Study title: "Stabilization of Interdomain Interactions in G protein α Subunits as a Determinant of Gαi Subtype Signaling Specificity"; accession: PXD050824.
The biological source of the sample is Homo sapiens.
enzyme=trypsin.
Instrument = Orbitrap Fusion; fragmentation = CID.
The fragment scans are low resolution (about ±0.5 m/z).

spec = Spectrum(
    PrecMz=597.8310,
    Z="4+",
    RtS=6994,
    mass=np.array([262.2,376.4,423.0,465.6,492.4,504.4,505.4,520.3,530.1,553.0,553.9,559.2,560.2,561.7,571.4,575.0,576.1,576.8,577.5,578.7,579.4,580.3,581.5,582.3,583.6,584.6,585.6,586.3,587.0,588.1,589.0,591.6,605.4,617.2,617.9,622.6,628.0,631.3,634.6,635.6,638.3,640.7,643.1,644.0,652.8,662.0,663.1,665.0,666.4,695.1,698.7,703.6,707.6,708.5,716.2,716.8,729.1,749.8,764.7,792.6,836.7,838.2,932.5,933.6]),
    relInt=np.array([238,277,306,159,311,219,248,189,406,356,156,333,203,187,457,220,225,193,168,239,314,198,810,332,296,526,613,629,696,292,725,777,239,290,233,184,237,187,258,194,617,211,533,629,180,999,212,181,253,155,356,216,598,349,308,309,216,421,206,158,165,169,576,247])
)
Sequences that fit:
- (tmt)-NMGVSSGLELITLPHGHQLR: 0.90
Molecular formula: C101[13C]4H175N30[15N]O30S | Calculated mass: 2387.2946 Da | Precursor mass error: +0.1 ppm | Bond coverage: 6 of 19 | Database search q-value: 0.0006 | Protein's organism: Homo sapiens | Observed mass: 2387.295 Da | Order taken from the database: N1-V4, G7-L8, I11-T12, L13-R20
Assignments: y10^2 (586.3) | b4 (631.3) | y11^2 (643.1) | y12^2 (707.6) | b12^2 (716.8) | y14^2 (792.6)